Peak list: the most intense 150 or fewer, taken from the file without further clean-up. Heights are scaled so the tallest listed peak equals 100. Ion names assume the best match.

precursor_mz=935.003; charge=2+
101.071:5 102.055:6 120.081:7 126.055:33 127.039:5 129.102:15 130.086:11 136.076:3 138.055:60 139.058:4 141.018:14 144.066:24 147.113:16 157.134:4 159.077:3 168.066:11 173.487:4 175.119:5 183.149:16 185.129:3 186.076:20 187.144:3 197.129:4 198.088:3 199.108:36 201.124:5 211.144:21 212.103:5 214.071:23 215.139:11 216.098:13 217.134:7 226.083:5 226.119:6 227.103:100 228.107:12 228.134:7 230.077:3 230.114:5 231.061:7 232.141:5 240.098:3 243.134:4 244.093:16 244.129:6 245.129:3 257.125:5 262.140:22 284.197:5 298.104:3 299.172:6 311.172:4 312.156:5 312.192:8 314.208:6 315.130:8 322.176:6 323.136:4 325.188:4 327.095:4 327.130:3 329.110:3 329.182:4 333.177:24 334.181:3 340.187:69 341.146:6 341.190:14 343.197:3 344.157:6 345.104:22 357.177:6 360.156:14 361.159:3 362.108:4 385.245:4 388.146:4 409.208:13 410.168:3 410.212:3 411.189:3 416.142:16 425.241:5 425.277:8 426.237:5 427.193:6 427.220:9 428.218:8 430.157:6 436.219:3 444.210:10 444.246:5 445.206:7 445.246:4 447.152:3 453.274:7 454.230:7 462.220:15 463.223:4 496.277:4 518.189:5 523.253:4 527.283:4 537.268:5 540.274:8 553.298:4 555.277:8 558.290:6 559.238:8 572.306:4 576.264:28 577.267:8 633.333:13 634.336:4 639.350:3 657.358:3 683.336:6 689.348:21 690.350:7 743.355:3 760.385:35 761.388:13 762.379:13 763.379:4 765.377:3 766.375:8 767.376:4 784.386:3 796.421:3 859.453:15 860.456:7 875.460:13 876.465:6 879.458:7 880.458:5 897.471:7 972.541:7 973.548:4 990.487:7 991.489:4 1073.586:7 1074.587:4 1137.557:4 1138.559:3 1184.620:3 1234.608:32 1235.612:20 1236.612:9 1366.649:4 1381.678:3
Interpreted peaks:
147.113  y1
262.140  y2
333.177  y3
462.220  y4
576.264  y5
689.348  y6
760.385  y7
859.453  y8
972.541  y9
1073.586  y10
211.144  b2
340.187  b3
453.274  b4
796.421  b7
897.471  b8
129.102  y1-18
130.086  y1-17
244.129  y2-18
444.210  y4-18
559.238  y5-17
743.355  y7-17
1184.620  y11-17
322.176  b3-18
879.458  b8-18
183.149  a2
312.192  a3
425.277  a4
284.197  int LVA
299.172  int ALN
311.172  int LSQ-18
314.208  int TLV
315.130  int NEA
325.188  int QTL-18
329.182  int LSQ
343.197  int QTL
344.157  int SQQ
357.177  int LNE
385.245  int TLVA
427.220  int PELS
428.218  int ALNE
430.157  int NEAD
445.206  int SQQT
555.277  int PELSQ
683.336  int PELSQQ
101.071  Q immonium
102.055  E immonium
334.181  y3 M+1
341.190  b3 M+1
463.223  y4 M+1
577.267  y5 M+1
690.350  y6 M+1
761.388  y7 M+1
860.456  y8 M+1
880.458  b8-18 M+1
973.548  y9 M+1
1074.587  y10 M+1
Proposed peptides:
#1 IPELSQQTLVALNEADK [0.99]
PTMs: none
Formula: C81H137N21O29
Monoisotopic mass: 1867.9891 Da
Intensity explained: 41%
Backbone bonds with an ion: 13 of 16
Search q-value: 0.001
Measured neutral mass: 1867.991 Da

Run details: Glycoproteomic method development for site-specific sequencing of chondroitin sulfate chains on proteoglycan core proteins from human urine of healthy individuals. Enriched glycopeptides from one urine sample were partially (30 s) or exhaustively (3 h) depolymerized with chondroitinase ABC, and a second sample was treated with heparinase only to analyse intact chondroitin sulfate glycopeptides. The sample: organism: Homo sapiens; material: urine; clinical group: healthy; extract: strong anion exchange enriched chondroitin sulfate glycopeptides. enzyme=trypsin. Acquisition details: instrument Orbitrap Fusion, fragmentation HCD.